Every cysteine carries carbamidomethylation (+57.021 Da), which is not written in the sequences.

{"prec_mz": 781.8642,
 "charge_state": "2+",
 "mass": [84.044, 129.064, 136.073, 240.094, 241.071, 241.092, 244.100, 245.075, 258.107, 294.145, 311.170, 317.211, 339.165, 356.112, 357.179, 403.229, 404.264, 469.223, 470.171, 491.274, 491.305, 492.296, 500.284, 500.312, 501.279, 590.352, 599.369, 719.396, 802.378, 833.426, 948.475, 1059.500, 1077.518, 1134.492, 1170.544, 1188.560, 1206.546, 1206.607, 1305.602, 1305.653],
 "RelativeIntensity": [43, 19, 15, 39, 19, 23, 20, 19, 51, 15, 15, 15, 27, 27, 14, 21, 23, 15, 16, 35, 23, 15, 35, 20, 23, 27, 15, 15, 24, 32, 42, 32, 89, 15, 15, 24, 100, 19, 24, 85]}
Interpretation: EQVEEDNEVSSGLK (99%)
Molecular formula: C63H103N17O29
Error: +2.0 ppm
Intensity explained: 53%
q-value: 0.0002
From protein: Golgin subfamily B member 1 (GOLGB1, Q14789)
Taxon: Homo sapiens
Precursor neutral mass: 1561.714 Da
Residues the ladder does not order: E1-Q2, S10-K14
Annotated peaks:
mz,ion
1206.546,y(11)+
1077.518,y(10)+
258.107,b(2)+
84.044,imm(E-H2O)
948.475,y(9)+
240.094,b(2)-H2O+
491.274,y(5)+
833.426,y(8)+
1059.500,y(10)-H2O+
590.352,y(6)+
339.165,b(3)-H2O+
1305.602,y(12)+
1188.560,y(11)-H2O+
245.075,int(ED)
719.396,y(7)+
357.179,b(3)+

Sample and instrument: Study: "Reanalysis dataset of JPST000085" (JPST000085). The sample was prepared from Homo sapiens. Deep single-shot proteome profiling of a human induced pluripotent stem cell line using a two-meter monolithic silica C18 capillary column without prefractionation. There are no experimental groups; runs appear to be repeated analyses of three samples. Peptides were produced with trypsin as the protease. Run on TripleTOF 5600.